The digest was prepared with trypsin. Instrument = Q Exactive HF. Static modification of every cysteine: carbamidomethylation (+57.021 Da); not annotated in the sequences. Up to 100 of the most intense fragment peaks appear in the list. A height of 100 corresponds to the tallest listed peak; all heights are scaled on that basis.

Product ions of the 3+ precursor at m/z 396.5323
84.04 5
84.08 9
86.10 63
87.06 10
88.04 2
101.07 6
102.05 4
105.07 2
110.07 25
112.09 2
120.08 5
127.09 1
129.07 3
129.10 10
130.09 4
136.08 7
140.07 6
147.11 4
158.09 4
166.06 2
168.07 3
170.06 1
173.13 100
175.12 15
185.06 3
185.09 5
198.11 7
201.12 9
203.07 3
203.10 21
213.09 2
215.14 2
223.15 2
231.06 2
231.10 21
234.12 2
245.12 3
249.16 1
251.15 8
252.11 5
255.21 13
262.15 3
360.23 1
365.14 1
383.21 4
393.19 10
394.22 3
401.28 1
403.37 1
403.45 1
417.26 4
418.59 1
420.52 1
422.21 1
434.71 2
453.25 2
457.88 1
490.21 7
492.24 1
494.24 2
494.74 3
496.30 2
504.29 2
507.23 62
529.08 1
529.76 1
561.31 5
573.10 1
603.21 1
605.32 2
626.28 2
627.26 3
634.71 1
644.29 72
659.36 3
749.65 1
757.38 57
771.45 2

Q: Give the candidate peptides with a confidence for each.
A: SITELHNMSR (99%)

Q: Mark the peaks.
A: {"a_2": 173.13, "y_5": 644.29, "immonium L/I": 86.10, "y_4": 507.23, "y_6": 757.38, "immonium H": 110.07, "int. TE": 231.10, "int. TE-CO": 203.10, "y_1": 175.12, "y_3": 393.19, "immonium N": 87.06, "b_2": 201.12, "int. LH": 251.15, "y_4-NH3": 490.21, "immonium E-H2O": 84.04, "int. HN": 252.11, "y_1-NH3": 158.09, "immonium E": 102.05, "y_2": 262.15, "y_5-NH3": 627.26, "y_2-NH3": 245.12, "y_7-H2O^2+": 434.71, "int. TE-H2O": 213.09, "y_8^2+": 494.24, "int. IT": 215.14, "int. LH-CO": 223.15, "immonium R-NH3": 112.09, "y_5-H2O": 626.28}

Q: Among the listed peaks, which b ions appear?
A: b2.

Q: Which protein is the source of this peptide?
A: Inosine-5'-monophosphate dehydrogenase (G4V9I5), residues 470 to 479.